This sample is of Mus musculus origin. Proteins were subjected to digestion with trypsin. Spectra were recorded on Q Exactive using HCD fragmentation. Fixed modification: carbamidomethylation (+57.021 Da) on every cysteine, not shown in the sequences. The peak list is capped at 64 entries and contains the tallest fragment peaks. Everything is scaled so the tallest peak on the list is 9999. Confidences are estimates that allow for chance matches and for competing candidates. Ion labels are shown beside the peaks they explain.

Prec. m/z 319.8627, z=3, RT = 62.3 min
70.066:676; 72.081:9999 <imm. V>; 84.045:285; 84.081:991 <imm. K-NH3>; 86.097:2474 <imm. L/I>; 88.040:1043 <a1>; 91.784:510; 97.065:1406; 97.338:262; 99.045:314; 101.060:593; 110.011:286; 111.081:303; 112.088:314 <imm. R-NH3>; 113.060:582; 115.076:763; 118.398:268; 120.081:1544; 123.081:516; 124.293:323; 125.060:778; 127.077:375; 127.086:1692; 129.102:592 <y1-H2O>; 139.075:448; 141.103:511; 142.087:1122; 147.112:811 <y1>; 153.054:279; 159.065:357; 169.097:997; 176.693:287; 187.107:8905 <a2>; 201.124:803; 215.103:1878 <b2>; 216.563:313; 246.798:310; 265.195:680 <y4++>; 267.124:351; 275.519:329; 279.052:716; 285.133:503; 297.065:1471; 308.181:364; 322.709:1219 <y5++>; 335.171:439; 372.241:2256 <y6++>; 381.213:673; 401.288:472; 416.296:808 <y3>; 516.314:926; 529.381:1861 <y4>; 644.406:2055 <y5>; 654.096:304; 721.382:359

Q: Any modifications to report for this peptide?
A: The answer is no.

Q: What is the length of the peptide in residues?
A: It has 8 residues.

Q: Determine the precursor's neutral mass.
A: The expression (m/z − 1.00728) × 3 evaluates to 956.566 Da.

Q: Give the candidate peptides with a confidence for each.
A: DVVDLIRK
Conf.: 99%

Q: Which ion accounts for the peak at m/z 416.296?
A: The peak at m/z 416.296 comes from y3, that is, the last 3 residues (IRK), charge 1+.